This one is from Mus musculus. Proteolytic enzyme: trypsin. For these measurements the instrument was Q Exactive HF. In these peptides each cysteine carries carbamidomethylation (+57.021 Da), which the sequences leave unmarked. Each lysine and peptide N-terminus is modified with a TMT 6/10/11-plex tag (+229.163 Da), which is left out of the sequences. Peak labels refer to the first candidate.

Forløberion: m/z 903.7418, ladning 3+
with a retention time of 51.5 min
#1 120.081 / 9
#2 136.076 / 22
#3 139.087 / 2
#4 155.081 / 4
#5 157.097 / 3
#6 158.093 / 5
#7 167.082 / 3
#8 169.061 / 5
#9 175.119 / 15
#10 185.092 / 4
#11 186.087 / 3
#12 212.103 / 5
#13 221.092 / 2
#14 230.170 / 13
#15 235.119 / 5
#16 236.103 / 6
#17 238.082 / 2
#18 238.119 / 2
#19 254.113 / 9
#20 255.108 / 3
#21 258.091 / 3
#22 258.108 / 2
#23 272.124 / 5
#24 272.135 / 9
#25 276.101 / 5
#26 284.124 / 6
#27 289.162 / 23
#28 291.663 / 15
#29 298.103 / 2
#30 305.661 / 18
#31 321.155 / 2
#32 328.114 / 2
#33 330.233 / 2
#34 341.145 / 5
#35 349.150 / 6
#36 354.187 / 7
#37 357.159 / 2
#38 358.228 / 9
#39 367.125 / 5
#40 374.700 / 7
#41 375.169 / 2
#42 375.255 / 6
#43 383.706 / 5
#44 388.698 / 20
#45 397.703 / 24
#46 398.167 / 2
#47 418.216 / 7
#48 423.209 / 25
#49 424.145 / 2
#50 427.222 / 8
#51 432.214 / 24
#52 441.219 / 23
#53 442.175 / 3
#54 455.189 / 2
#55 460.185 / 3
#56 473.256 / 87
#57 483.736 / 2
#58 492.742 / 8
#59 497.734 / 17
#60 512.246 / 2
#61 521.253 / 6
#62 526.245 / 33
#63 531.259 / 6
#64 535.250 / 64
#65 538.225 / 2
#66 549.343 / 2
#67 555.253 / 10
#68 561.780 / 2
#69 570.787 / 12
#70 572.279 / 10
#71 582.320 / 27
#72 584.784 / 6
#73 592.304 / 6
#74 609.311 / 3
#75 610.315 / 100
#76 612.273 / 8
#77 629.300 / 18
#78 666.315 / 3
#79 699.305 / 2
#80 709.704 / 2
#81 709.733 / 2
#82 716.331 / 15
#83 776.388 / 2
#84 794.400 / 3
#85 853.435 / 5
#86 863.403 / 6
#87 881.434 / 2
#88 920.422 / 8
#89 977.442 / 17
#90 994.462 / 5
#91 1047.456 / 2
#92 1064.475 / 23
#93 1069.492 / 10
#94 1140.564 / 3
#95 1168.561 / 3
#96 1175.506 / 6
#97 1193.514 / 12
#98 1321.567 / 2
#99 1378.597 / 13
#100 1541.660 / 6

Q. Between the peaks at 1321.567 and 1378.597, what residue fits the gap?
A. Measured gap 57.030 versus residue mass 57.021: a match to glycine (G).

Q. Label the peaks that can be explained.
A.
175.119 y1
289.162 y2
238.119 y4(2+)
572.279 y5
629.300 y6
716.331 y7
863.403 y8
920.422 y9
977.442 y10
1064.475 y11
1193.514 y12
1321.567 y13
1378.597 y14
1541.660 y15
358.228 b1
473.256 b2
610.315 b3
305.661 b3(2+)
354.187 b4(2+)
794.400 b5
397.703 b5(2+)
881.434 b6
441.219 b6(2+)
1069.492 b8
535.250 b8(2+)
1168.561 b9
584.784 b9(2+)
666.315 b10(2+)
158.093 y1-17
272.135 y2-17
555.253 y5-17
612.273 y6-17
699.305 y7-17
1047.456 y11-17
1175.506 y12-18
592.304 b3-18
776.388 b5-18
388.698 b5-18(2+)
432.214 b6-18(2+)
994.462 b7-18
497.734 b7-18(2+)
526.245 b8-18(2+)
330.233 a1
582.320 a3
853.435 a6
1140.564 a9
155.081 int(GP)
157.097 int(GV)
167.082 int(PS-18)
185.092 int(PS)
186.087 int(GQ)
212.103 int(GPG)
221.092 int(YG)
235.119 int(HP)
254.113 int(PSS-18)
258.091 int(SMG-18)
258.108 int(QE)
272.124 int(PSS)
276.101 int(SMG)
284.124 int(PGE)
341.145 int(GPGE)
349.150 int(YGQ)
375.169 int(SMGV)
398.167 int(PGEN)
460.185 int(PSSMG)
120.081 immonium F
136.076 immonium Y
230.170 tag ion

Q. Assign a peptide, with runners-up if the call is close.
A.
#1 QDHPSSMGVYGQESGGFSGPGENR 99%

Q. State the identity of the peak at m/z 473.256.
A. The signal at m/z 473.256 corresponds to b2, namely the first 2 residues (QD), charge 1+.

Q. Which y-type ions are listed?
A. y1, y2, y4, y5, y6, y7, y8, y9, y10, y11, y12, y13, y14 and y15.

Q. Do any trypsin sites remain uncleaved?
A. None present.